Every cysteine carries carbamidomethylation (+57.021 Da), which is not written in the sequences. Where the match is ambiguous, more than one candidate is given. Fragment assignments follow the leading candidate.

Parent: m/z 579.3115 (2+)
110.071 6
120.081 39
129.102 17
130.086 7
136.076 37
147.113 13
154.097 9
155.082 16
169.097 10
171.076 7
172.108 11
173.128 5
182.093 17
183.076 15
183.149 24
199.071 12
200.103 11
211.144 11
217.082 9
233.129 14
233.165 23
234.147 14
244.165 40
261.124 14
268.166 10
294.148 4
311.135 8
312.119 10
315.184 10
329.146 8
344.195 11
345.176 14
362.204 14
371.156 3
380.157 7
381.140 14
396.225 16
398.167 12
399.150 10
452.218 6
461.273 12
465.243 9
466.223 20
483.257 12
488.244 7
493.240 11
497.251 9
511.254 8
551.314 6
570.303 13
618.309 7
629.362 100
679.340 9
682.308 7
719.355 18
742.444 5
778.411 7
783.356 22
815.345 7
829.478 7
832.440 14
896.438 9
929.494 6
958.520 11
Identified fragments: {"629.362": "y6", "183.149": "IP-CO internal", "182.093": "b2-H2O", "129.102": "y1-H2O", "396.225": "PAVQ internal", "183.076": "b2-NH3", "362.204": "y3", "234.147": "y2", "345.176": "y3-NH3", "147.113": "y1", "570.303": "prec-H2O^2", "398.167": "b4-H2O", "483.257": "PAVQS internal", "461.273": "y4", "199.071": "ES-H2O internal", "172.108": "a2", "958.520": "y9", "211.144": "IP internal", "200.103": "b2", "344.195": "y3-H2O", "169.097": "PA internal", "399.150": "b4-NH3", "268.166": "PAV internal", "315.184": "y6^2", "312.119": "b3-NH3", "217.082": "ES internal", "679.340": "b7-H2O", "311.135": "b3-H2O", "511.254": "b5-H2O", "329.146": "b3", "829.478": "y8", "778.411": "b8-H2O", "130.086": "y1-NH3", "742.444": "y7"}
Ranking:
1) QAESIPAVQSK (confidence 0.99)
Molecular formula: C49H84N14O18 | Mass error: -0.3 ppm | Cleavages seen: 8 of 10 | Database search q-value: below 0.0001

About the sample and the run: The material is from Solanum lycopersicum. The sample: strain: Micro-Tom; material: stamens from 10 mm floral buds. Peptides were generated by digestion with trypsin. Note that the instrument was Q Exactive.